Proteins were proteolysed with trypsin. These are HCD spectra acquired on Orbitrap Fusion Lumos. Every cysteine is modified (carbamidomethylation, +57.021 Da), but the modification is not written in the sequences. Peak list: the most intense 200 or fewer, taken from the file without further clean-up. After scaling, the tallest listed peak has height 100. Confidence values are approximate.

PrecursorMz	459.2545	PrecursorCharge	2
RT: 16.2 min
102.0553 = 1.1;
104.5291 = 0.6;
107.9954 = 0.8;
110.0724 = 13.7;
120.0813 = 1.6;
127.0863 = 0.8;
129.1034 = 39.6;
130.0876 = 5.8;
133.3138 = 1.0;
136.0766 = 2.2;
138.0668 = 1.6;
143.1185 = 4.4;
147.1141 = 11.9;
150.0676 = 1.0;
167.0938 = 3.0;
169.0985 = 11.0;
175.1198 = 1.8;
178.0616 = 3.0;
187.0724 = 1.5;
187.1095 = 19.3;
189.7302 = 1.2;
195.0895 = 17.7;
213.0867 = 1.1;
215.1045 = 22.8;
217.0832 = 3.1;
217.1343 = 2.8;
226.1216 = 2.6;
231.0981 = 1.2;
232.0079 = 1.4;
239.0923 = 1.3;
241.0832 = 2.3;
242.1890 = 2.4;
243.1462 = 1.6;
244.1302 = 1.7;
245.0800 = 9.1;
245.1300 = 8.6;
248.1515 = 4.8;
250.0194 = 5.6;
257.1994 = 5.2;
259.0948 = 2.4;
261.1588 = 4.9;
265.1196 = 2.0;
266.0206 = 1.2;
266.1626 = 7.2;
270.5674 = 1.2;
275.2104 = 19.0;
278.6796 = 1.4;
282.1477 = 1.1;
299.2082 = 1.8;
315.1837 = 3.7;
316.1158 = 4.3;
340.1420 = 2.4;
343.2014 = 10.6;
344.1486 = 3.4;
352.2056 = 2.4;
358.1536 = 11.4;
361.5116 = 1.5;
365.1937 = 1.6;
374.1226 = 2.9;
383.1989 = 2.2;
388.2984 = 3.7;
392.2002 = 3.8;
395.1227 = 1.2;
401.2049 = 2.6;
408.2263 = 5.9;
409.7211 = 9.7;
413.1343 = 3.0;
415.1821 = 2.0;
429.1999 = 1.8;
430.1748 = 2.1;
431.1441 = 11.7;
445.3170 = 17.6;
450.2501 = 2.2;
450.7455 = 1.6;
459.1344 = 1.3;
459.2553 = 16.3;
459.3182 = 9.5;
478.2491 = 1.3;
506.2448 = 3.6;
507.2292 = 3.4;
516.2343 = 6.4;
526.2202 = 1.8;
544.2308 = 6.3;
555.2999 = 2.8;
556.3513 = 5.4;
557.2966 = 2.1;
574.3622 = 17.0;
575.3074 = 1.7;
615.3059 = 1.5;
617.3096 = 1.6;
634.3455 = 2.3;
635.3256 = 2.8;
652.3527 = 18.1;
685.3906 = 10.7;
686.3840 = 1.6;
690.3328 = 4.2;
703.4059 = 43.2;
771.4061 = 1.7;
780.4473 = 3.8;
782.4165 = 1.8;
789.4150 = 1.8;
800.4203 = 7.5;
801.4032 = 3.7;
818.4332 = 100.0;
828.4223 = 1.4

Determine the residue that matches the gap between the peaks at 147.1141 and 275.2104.
Between the peaks lies a gap of 128.0963, matching lysine (K), for which the residue mass is 128.0950.

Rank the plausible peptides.
VDEEGLKK
Estimated confidence: near certain

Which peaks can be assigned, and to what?
y7 818.43, y6 703.41, y1-H2O 129.10, b2 215.10, a2 187.11, y2 275.21, y4 445.32, y5 574.36, p++ 459.26, y1 147.11, int DEEG 431.14, y6-H2O 685.39, y6-H2O++ 343.20, y7++ 409.72, int DE 245.08, y7-H2O 800.42, y1-NH3 130.09, y5-H2O 556.35, y2-H2O 257.20, int EEG 316.12, y3 388.30, y7-NH3 801.40, b3 344.15, int DE-CO 217.08, int DEE 374.12, y7-NH3++ 401.20, y6++ 352.21, int EE 259.09, int LK 242.19, int EE-H2O 241.08, p-H2O++ 450.25, int GLK 299.21, int EEGL 429.20, y6-NH3 686.38, p-NH3++ 450.75, int EG 187.07, y5-H2O++ 278.68, int EE-CO 231.10, imm. E 102.06

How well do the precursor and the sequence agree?
The mass error is +8.6 ppm, as the calculated m/z is 459.2506.

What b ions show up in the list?
b2 and b3.